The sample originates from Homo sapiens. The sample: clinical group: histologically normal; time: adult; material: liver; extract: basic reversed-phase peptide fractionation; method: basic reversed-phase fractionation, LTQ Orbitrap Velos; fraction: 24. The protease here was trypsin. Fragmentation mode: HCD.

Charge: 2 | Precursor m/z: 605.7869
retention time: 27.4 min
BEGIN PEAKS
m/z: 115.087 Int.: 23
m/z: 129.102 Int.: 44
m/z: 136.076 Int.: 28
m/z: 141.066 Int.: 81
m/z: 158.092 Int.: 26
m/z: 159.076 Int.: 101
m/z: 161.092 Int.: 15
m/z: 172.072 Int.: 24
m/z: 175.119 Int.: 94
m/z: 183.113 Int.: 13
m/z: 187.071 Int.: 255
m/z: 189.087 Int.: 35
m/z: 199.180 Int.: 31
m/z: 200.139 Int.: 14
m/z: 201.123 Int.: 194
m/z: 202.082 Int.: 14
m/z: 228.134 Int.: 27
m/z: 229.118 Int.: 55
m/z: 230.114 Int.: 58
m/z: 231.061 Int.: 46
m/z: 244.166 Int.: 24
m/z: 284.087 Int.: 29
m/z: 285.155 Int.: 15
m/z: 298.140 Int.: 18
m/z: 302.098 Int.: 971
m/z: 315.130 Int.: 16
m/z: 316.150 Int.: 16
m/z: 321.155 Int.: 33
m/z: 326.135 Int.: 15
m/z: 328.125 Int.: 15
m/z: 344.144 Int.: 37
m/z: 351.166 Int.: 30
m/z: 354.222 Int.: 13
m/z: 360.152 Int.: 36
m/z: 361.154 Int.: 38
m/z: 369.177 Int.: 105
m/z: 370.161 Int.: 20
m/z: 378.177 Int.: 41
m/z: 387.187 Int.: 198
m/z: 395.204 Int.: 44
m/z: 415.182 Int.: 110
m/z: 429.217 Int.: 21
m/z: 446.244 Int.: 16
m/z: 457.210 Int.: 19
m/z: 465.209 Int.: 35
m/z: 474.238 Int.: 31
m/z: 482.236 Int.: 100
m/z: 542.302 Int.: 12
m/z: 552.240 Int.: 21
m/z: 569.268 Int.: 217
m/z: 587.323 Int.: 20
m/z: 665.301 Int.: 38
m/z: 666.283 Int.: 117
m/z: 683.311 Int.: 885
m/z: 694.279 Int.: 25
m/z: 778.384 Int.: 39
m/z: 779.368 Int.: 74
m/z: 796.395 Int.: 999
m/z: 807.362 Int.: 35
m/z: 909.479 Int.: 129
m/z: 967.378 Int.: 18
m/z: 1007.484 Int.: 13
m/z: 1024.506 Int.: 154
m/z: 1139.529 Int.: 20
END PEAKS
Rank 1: ADDIINSSGYR, probability 70%; alternatively AN[Deamidated]DIINSSGYR, probability 20%
Peak labels (top candidate): y1 +R = 175.119; y3 +GY = 395.204; y4 +S = 482.236; y5 +S = 569.268; y6 +N = 683.311; y7 +I = 796.395; y8 +I = 909.479; y9 +D = 1024.506; y10 +D = 1139.529; b2 +AD = 187.071; b3 +D = 302.098; b4 +I = 415.182; y1-NH3 = 158.092; y2-NH3 = 321.155; y3-NH3 = 378.177; y4-NH3 = 465.209; y5-NH3 = 552.240; y6-H2O = 665.301; y6-NH3 = 666.283; y7-H2O = 778.384; y7-NH3 = 779.368; y9-NH3 = 1007.484; b3-H2O = 284.087; a2 = 159.076; a4 = 387.187; int(IN-CO) = 200.139; int(DI-CO) = 201.123; int(NS) = 202.082; int(IN) = 228.134; int(DI) = 229.118; int(DD) = 231.061; int(DDI) = 344.144; immonium Y = 136.076